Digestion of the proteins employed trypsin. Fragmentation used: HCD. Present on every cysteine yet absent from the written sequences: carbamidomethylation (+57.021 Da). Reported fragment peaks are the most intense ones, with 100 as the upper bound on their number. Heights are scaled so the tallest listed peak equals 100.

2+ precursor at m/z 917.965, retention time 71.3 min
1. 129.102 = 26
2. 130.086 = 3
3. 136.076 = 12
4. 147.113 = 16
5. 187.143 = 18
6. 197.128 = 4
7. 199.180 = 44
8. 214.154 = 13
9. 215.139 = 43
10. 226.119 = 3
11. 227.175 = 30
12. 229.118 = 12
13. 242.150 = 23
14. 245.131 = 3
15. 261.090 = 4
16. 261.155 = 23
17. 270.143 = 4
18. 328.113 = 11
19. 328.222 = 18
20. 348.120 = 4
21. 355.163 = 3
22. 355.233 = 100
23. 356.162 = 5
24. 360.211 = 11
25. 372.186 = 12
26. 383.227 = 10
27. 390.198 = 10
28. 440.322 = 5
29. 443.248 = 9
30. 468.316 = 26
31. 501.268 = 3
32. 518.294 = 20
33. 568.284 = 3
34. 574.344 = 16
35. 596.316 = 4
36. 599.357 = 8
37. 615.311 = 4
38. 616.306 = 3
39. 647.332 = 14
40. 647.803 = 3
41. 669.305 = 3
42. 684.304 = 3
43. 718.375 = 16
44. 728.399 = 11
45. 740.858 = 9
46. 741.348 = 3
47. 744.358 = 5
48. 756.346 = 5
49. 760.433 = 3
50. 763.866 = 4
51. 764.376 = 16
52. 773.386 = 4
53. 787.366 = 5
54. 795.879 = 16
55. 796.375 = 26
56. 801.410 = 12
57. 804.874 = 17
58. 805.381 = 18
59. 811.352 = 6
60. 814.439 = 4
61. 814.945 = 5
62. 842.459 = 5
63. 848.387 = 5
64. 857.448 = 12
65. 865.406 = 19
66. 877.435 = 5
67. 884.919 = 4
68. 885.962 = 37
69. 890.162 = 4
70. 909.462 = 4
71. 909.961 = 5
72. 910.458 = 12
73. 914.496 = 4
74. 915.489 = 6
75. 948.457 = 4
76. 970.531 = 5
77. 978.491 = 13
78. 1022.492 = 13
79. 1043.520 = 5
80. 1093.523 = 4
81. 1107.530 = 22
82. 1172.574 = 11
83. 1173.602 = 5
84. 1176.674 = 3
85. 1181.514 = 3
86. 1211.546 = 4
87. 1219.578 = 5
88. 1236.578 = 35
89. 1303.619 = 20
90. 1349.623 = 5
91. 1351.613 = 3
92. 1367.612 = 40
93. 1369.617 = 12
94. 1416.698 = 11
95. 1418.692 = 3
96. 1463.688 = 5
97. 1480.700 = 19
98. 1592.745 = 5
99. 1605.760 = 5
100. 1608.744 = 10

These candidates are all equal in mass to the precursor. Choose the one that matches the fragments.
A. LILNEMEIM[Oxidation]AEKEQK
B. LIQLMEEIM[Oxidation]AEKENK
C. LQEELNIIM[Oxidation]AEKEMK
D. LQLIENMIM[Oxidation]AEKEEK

(B)
b and y ions matched in the spectrum: 5 for A, 23 for B, 2 for C and 10 for D.

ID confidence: confident
Interpreted peaks: y1-H2O 129.102 | y1-NH3 130.086 | y1 147.113 | a2 199.180 | internal-IQ-CO 214.154 | b2 227.175 | internal-IQ 242.150 | internal-LM 245.131 | internal-ME 261.090 | y2 261.155 | internal-M[Oxidation]AE 348.120 | b3 355.233 | y3-H2O 372.186 | y3 390.198 | a4 440.322 | b4 468.316 | y4-NH3 501.268 | y4 518.294 | b5 599.357 | y5 647.332 | y11(2+) 684.304 | y6 718.375 | b6 728.399 | y12(2+) 740.858 | y13-H2O(2+) 795.879 | y13-NH3(2+) 796.375 | y7-CH4SO 801.410 | y13(2+) 804.874 | y13(2+)+i 805.381 | y7-NH3 848.387 | b7 857.448 | y7 865.406 | precursor-CH4SO(2+) 885.962 | precursor-NH3(2+) 909.462 | precursor-NH3(2+)+i 909.961 | y8-CH4SO 914.496 | b8 970.531 | y8 978.491 | y9 1107.530 | y10-CH4SO 1172.574 | y10 1236.578 | y11-CH4SO 1303.619 | y11-H2O 1349.623 | y11 1367.612 | y12-CH4SO 1416.698 | y12-NH3 1463.688 | y12 1480.700 | y13 1608.744